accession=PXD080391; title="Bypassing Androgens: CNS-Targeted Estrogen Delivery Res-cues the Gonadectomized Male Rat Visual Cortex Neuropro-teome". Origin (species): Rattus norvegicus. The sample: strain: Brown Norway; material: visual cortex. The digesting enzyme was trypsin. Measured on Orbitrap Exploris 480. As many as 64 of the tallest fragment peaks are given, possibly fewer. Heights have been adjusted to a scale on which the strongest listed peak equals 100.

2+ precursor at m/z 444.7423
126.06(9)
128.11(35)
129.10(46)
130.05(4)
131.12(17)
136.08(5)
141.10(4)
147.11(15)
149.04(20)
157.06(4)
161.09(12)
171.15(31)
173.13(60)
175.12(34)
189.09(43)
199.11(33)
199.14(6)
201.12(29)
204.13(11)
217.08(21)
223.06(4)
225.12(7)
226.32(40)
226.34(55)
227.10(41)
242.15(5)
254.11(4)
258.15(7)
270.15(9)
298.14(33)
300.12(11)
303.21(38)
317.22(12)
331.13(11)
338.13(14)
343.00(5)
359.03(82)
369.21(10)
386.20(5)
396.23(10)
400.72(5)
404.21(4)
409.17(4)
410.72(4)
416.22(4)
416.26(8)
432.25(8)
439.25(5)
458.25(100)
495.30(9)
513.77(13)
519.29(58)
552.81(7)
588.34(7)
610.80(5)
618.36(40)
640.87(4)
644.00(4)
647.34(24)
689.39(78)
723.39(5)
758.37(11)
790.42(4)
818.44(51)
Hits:
1) LQSQDLGK - fairly confident, 90%
Molecular formula: C37H65N11O14 | Bond coverage: 5 of 7 | Protein's organism: Rattus norvegicus | Neutral mass: 887.470 Da | Residues the ladder does not order: L1-Q2, S3-Q4
Fragment annotation: 129.10 = y1-H2O | 147.11 = y1 | 204.13 = y2 | 225.12 = b2-NH3 | 242.15 = b2 | 317.22 = y3 | 432.25 = y4 | 647.34 = y6 | 758.37 = y7-NH3
Probably co-isolated: VTSEPEAVSEKR/3 at m/z 444.57, with 175.12 = y1 | 201.12 = b2 | 303.21 = y2 | 519.29 = y4 | 618.36 = y5 | 689.39 = y6 | 818.44 = y7